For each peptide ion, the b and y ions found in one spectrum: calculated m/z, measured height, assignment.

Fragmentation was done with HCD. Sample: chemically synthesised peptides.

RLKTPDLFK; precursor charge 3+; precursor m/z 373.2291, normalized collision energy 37
  moz:147.113 | rel:70.85 | id:y1
  moz:199.647 | rel:2.70 | id:b3^2
  moz:250.171 | rel:25.05 | id:b4^2
  moz:270.192 | rel:62.60 | id:b2
  moz:294.181 | rel:83.98 | id:y2
  moz:298.698 | rel:2.61 | id:b5^2
  moz:310.176 | rel:21.91 | id:y5^2
  moz:356.211 | rel:16.80 | id:b6^2
  moz:398.287 | rel:100.00 | id:b3
  moz:407.265 | rel:25.73 | id:y3
  moz:412.753 | rel:1.26 | id:b7^2
  moz:499.335 | rel:11.26 | id:b4
  moz:522.292 | rel:35.45 | id:y4
  moz:619.345 | rel:21.33 | id:y5
  moz:711.415 | rel:25.17 | id:b6
  moz:824.499 | rel:0.89 | id:b7

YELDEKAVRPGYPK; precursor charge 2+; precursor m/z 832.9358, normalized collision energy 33
  moz:147.113 | rel:9.40 | id:y1
  moz:244.166 | rel:64.31 | id:y2
  moz:293.113 | rel:100.00 | id:b2
  moz:406.197 | rel:7.62 | id:b3
  moz:407.229 | rel:4.69 | id:y3
  moz:508.306 | rel:7.67 | id:y9^2
  moz:521.224 | rel:14.72 | id:b4
  moz:561.303 | rel:29.39 | id:y5
  moz:572.827 | rel:22.66 | id:y10^2
  moz:629.825 | rel:1.77 | id:b11^2
  moz:630.341 | rel:19.63 | id:y11^2
  moz:650.267 | rel:4.65 | id:b5
  moz:686.883 | rel:43.82 | id:y12^2
  moz:711.357 | rel:6.50 | id:b12^2
  moz:717.404 | rel:31.96 | id:y6
  moz:751.404 | rel:19.54 | id:y13^2
  moz:778.362 | rel:2.18 | id:b6
  moz:816.473 | rel:33.23 | id:y7
  moz:849.399 | rel:10.89 | id:b7
  moz:887.510 | rel:91.46 | id:y8
  moz:948.467 | rel:4.85 | id:b8
  moz:1015.605 | rel:46.61 | id:y9
  moz:1104.568 | rel:15.44 | id:b9
  moz:1144.647 | rel:32.98 | id:y10
  moz:1258.643 | rel:3.55 | id:b11
  moz:1259.674 | rel:41.70 | id:y11
  moz:1372.758 | rel:25.49 | id:y12
  moz:1421.706 | rel:15.64 | id:b12

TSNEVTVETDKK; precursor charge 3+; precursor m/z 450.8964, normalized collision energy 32
  moz:138.108 | rel:2.60 | id:y2^2
  moz:147.113 | rel:18.36 | id:y1
  moz:189.087 | rel:31.59 | id:b2
  moz:246.145 | rel:2.80 | id:y4^2
  moz:275.208 | rel:68.07 | id:y2
  moz:303.130 | rel:8.64 | id:b3
  moz:310.666 | rel:3.12 | id:y5^2
  moz:360.200 | rel:6.56 | id:y6^2
  moz:390.235 | rel:13.17 | id:y3
  moz:410.724 | rel:11.35 | id:y7^2
  moz:432.173 | rel:32.47 | id:b4
  moz:460.258 | rel:6.08 | id:y8^2
  moz:491.282 | rel:56.79 | id:y4
  moz:524.780 | rel:5.82 | id:y9^2
  moz:531.241 | rel:11.14 | id:b5
  moz:581.801 | rel:8.03 | id:y10^2
  moz:620.325 | rel:90.14 | id:y5
  moz:625.317 | rel:9.81 | id:y11^2
  moz:632.289 | rel:6.95 | id:b6
  moz:719.393 | rel:49.98 | id:y6
  moz:731.357 | rel:1.66 | id:b7
  moz:820.441 | rel:100.00 | id:y7
  moz:919.509 | rel:38.35 | id:y8
  moz:1048.552 | rel:7.65 | id:y9

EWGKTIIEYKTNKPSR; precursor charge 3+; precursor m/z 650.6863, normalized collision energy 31
  moz:175.119 | rel:19.58 | id:y1
  moz:301.174 | rel:2.54 | id:y5^2
  moz:316.129 | rel:5.86 | id:b2
  moz:351.698 | rel:12.10 | id:y6^2
  moz:359.204 | rel:42.41 | id:y3
  moz:415.746 | rel:14.86 | id:y7^2
  moz:487.299 | rel:16.54 | id:y4
  moz:497.277 | rel:44.63 | id:y8^2
  moz:501.246 | rel:2.89 | id:b4
  moz:561.799 | rel:13.57 | id:y9^2
  moz:601.342 | rel:38.57 | id:y5
  moz:618.341 | rel:44.19 | id:y10^2
  moz:674.883 | rel:26.22 | id:y11^2
  moz:702.389 | rel:100.00 | id:y6
  moz:715.377 | rel:5.58 | id:b6
  moz:725.407 | rel:72.51 | id:y12^2
  moz:789.454 | rel:13.40 | id:y13^2
  moz:817.965 | rel:85.11 | id:y14^2
  moz:830.484 | rel:25.46 | id:y7
  moz:993.548 | rel:18.58 | id:y8
  moz:1122.590 | rel:21.75 | id:y9
  moz:1235.674 | rel:10.76 | id:y10
  moz:1449.806 | rel:3.19 | id:y12

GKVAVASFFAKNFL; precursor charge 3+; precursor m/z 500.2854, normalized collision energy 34
  moz:132.102 | rel:79.93 | id:y1
  moz:186.124 | rel:42.82 | id:b2
  moz:279.170 | rel:13.57 | id:y2
  moz:285.192 | rel:24.52 | id:b3
  moz:307.187 | rel:7.81 | id:b7^2
  moz:356.229 | rel:37.52 | id:b4
  moz:370.211 | rel:9.02 | id:y6^2
  moz:393.213 | rel:20.24 | id:y3
  moz:455.298 | rel:49.07 | id:b5
  moz:521.308 | rel:55.52 | id:y4
  moz:526.335 | rel:48.83 | id:b6
  moz:592.345 | rel:100.00 | id:y5
  moz:613.367 | rel:52.05 | id:b7
  moz:739.414 | rel:54.74 | id:y6
  moz:760.435 | rel:28.76 | id:b8
  moz:886.482 | rel:15.53 | id:y7
  moz:907.504 | rel:11.60 | id:b9
  moz:978.541 | rel:7.59 | id:b10

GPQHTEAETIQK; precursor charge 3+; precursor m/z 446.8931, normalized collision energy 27
  moz:147.113 | rel:76.80 | id:y1
  moz:155.081 | rel:65.88 | id:b2
  moz:275.171 | rel:33.36 | id:y2
  moz:325.648 | rel:75.34 | id:b6^2
  moz:361.167 | rel:46.34 | id:b7^2
  moz:420.199 | rel:30.85 | id:b4
  moz:425.688 | rel:45.92 | id:b8^2
  moz:476.212 | rel:38.14 | id:b9^2
  moz:489.303 | rel:93.63 | id:y4
  moz:592.799 | rel:39.79 | id:y10^2
  moz:618.346 | rel:92.42 | id:y5
  moz:650.289 | rel:34.98 | id:b6
  moz:689.383 | rel:100.00 | id:y6
  moz:951.417 | rel:26.27 | id:b9

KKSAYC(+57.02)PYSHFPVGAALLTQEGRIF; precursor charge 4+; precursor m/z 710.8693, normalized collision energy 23
  moz:129.102 | rel:8.44 | id:b2^2
  moz:166.086 | rel:24.05 | id:y1
  moz:257.197 | rel:2.32 | id:b2
  moz:279.170 | rel:8.22 | id:y2
  moz:375.201 | rel:4.88 | id:y6^2
  moz:425.725 | rel:21.50 | id:y7^2
  moz:435.271 | rel:2.01 | id:y3
  moz:482.267 | rel:6.45 | id:y8^2
  moz:492.293 | rel:31.13 | id:y4
  moz:538.809 | rel:2.64 | id:y9^2
  moz:565.277 | rel:11.35 | id:b15^3
  moz:588.956 | rel:20.57 | id:b16^3
  moz:621.336 | rel:34.03 | id:y5
  moz:626.650 | rel:11.85 | id:b17^3
  moz:664.345 | rel:8.14 | id:b18^3
  moz:685.322 | rel:13.24 | id:b11^2
  moz:698.028 | rel:29.54 | id:b19^3
  moz:749.394 | rel:31.64 | id:y6
  moz:783.382 | rel:2.37 | id:b13^2
  moz:783.728 | rel:8.60 | id:b21^3
  moz:811.893 | rel:6.08 | id:b14^2
  moz:847.411 | rel:22.77 | id:b15^2
  moz:850.442 | rel:52.93 | id:y7
  moz:854.769 | rel:25.56 | id:b23^3
  moz:882.930 | rel:91.75 | id:b16^2
  moz:892.464 | rel:23.50 | id:b24^3
  moz:939.472 | rel:100.00 | id:b17^2
  moz:963.526 | rel:14.83 | id:y8
  moz:996.014 | rel:31.01 | id:b18^2
  moz:1046.538 | rel:7.61 | id:b19^2

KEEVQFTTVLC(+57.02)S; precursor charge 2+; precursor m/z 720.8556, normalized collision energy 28
  moz:106.050 | rel:5.26 | id:y1
  moz:258.145 | rel:5.90 | id:b2
  moz:266.081 | rel:100.00 | id:y2
  moz:379.165 | rel:32.15 | id:y3
  moz:381.195 | rel:6.48 | id:b6^2
  moz:486.256 | rel:7.79 | id:b4
  moz:579.281 | rel:5.62 | id:y5
  moz:588.319 | rel:11.03 | id:b10^2
  moz:614.314 | rel:13.71 | id:b5
  moz:668.334 | rel:11.43 | id:b11^2
  moz:761.383 | rel:10.35 | id:b6
  moz:862.430 | rel:10.46 | id:b7
  moz:963.478 | rel:21.06 | id:b8
  moz:1062.547 | rel:60.45 | id:b9
  moz:1175.631 | rel:66.06 | id:b10

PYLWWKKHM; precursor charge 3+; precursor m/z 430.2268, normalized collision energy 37
  moz:150.058 | rel:56.74 | id:y1
  moz:261.123 | rel:53.32 | id:b2
  moz:287.117 | rel:100.00 | id:y2
  moz:374.207 | rel:18.98 | id:b3
  moz:415.212 | rel:32.45 | id:y3
  moz:458.237 | rel:9.46 | id:y6^2
  moz:543.307 | rel:22.74 | id:y4
  moz:729.386 | rel:19.56 | id:y5
  moz:915.466 | rel:10.86 | id:y6

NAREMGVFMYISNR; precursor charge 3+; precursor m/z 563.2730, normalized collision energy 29
  moz:175.119 | rel:7.78 | id:y1
  moz:289.162 | rel:4.79 | id:y2
  moz:326.674 | rel:1.46 | id:y5^2
  moz:330.150 | rel:0.78 | id:b6^2
  moz:342.188 | rel:0.66 | id:b3
  moz:376.194 | rel:44.65 | id:y3
  moz:379.684 | rel:2.84 | id:b7^2
  moz:392.195 | rel:3.26 | id:y6^2
  moz:453.219 | rel:3.96 | id:b8^2
  moz:465.729 | rel:0.89 | id:y7^2
  moz:489.278 | rel:60.01 | id:y4
  moz:518.739 | rel:1.14 | id:b9^2
  moz:602.271 | rel:1.31 | id:b5
  moz:609.294 | rel:4.97 | id:y10^2
  moz:652.341 | rel:100.00 | id:y5
  moz:659.293 | rel:25.61 | id:b6
  moz:751.866 | rel:1.17 | id:y12^2
  moz:758.361 | rel:64.50 | id:b7
  moz:783.382 | rel:40.94 | id:y6
  moz:905.430 | rel:56.98 | id:b8
  moz:930.450 | rel:14.77 | id:y7
  moz:1029.519 | rel:1.58 | id:y8
  moz:1036.470 | rel:23.61 | id:b9
  moz:1199.534 | rel:5.63 | id:b10

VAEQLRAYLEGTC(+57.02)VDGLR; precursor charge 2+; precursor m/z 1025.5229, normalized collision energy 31
  moz:171.113 | rel:3.34 | id:b2
  moz:175.119 | rel:15.61 | id:y1
  moz:345.224 | rel:100.00 | id:y3
  moz:428.214 | rel:2.41 | id:b4
  moz:460.251 | rel:2.69 | id:y4
  moz:697.399 | rel:6.01 | id:b6
  moz:820.398 | rel:11.76 | id:y7
  moz:875.949 | rel:15.78 | id:y15^2
  moz:877.420 | rel:17.77 | id:y8
  moz:1006.462 | rel:5.87 | id:y9
  moz:1044.584 | rel:2.28 | id:b9
  moz:1119.546 | rel:2.89 | id:y10
  moz:1173.626 | rel:15.52 | id:b10
  moz:1282.610 | rel:6.60 | id:y11
  moz:1353.647 | rel:6.03 | id:y12
  moz:1705.821 | rel:16.75 | id:b15

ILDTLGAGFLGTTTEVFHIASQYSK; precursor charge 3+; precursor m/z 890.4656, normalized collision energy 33
  moz:147.113 | rel:34.59 | id:y1
  moz:199.108 | rel:10.06 | id:y3^2
  moz:227.175 | rel:100.00 | id:b2
  moz:234.145 | rel:32.74 | id:y2
  moz:342.202 | rel:80.32 | id:b3
  moz:397.208 | rel:48.07 | id:y3
  moz:443.250 | rel:81.79 | id:b4
  moz:525.267 | rel:19.21 | id:y4
  moz:612.299 | rel:48.78 | id:y5
  moz:683.336 | rel:97.17 | id:y6
  moz:755.880 | rel:12.59 | id:y13^2
  moz:796.420 | rel:61.72 | id:y7
  moz:806.404 | rel:14.69 | id:y14^2
  moz:834.915 | rel:53.52 | id:y15^2
  moz:891.457 | rel:79.39 | id:y16^2
  moz:933.479 | rel:73.78 | id:y8
  moz:964.991 | rel:18.31 | id:y17^2
  moz:993.502 | rel:55.71 | id:y18^2
  moz:1029.021 | rel:33.54 | id:y19^2
  moz:1057.531 | rel:99.17 | id:y20^2
  moz:1080.547 | rel:78.12 | id:y9
  moz:1114.073 | rel:20.92 | id:y21^2
  moz:1164.597 | rel:19.17 | id:y22^2
  moz:1179.616 | rel:34.30 | id:y10
  moz:1222.111 | rel:20.76 | id:y23^2
  moz:1308.658 | rel:25.54 | id:y11
  moz:1409.706 | rel:31.18 | id:y12
  moz:1510.754 | rel:30.64 | id:y13
  moz:1611.801 | rel:21.67 | id:y14
  moz:1668.823 | rel:64.11 | id:y15

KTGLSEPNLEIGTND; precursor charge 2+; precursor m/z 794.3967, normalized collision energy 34
  moz:134.045 | rel:4.90 | id:y1
  moz:230.150 | rel:5.53 | id:b2
  moz:248.088 | rel:100.00 | id:y2
  moz:287.171 | rel:2.00 | id:b3
  moz:349.135 | rel:18.81 | id:y3
  moz:400.255 | rel:13.18 | id:b4
  moz:406.157 | rel:15.00 | id:y4
  moz:414.217 | rel:7.03 | id:b8^2
  moz:470.759 | rel:10.55 | id:b9^2
  moz:487.287 | rel:9.47 | id:b5
  moz:519.241 | rel:18.43 | id:y5
  moz:535.280 | rel:7.10 | id:b10^2
  moz:591.822 | rel:1.05 | id:b11^2
  moz:616.330 | rel:65.58 | id:b6
  moz:620.333 | rel:1.26 | id:b12^2
  moz:713.383 | rel:2.49 | id:b7
  moz:827.426 | rel:43.29 | id:b8
  moz:940.510 | rel:29.79 | id:b9
  moz:972.463 | rel:3.39 | id:y9
  moz:1069.552 | rel:71.24 | id:b10
  moz:1182.636 | rel:21.94 | id:b11
  moz:1239.658 | rel:5.50 | id:b12
  moz:1340.706 | rel:2.59 | id:b13

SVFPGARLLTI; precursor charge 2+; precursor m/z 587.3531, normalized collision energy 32
  moz:132.102 | rel:5.41 | id:y1
  moz:187.108 | rel:28.74 | id:b2
  moz:233.150 | rel:10.41 | id:y2
  moz:334.176 | rel:3.44 | id:b3
  moz:420.769 | rel:51.42 | id:y8^2
  moz:494.303 | rel:8.75 | id:y9^2
  moz:615.419 | rel:1.46 | id:y5
  moz:686.456 | rel:2.69 | id:y6
  moz:715.389 | rel:0.88 | id:b7
  moz:743.477 | rel:23.30 | id:y7
  moz:828.473 | rel:1.30 | id:b8
  moz:840.530 | rel:100.00 | id:y8
  moz:941.557 | rel:4.21 | id:b9
  moz:987.599 | rel:20.46 | id:y9
  moz:1042.604 | rel:1.12 | id:b10